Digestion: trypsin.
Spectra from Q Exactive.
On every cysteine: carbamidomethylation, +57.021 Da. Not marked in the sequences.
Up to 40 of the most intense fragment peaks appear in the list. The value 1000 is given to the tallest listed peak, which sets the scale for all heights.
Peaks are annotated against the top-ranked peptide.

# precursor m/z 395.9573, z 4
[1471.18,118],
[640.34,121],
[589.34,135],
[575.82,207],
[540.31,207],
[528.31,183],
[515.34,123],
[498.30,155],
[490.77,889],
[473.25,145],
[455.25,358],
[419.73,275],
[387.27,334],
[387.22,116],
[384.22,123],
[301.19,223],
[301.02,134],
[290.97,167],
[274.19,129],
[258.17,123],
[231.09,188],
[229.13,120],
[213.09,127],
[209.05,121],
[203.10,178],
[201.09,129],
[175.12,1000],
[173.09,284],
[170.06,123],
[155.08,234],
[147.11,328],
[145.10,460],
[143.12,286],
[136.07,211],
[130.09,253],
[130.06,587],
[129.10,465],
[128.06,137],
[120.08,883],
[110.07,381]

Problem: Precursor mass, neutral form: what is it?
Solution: Computed: 1579.800 Da. Method: (m/z − 1.00728) × 4.

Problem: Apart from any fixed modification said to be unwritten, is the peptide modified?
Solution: No reportable modification.

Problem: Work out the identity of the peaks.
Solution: 175.12 y1 +R, 515.34 y4 +ALR, 258.17 y4^2+, 384.22 y6^2+ +HD, 419.73 y7^2+ +A, 455.25 y8^2+ +A, 490.77 y9^2+ +A, 540.31 y10^2+ +V, 575.82 y11^2+ +A, 640.34 y12^2+ +E, 173.09 b2 +AT, 155.08 b2-H2O, 145.10 a2, 201.09 internal EA, 203.10 internal TE-CO, 213.09 internal TE-H2O, 231.09 internal TE, 110.07 imm. H

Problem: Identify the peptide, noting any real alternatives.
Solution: ATEEAVAAAHDALRR
Est. probability: 0.99

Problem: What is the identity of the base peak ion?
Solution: m/z 175.12: y1, the last residue (R), charge 1+.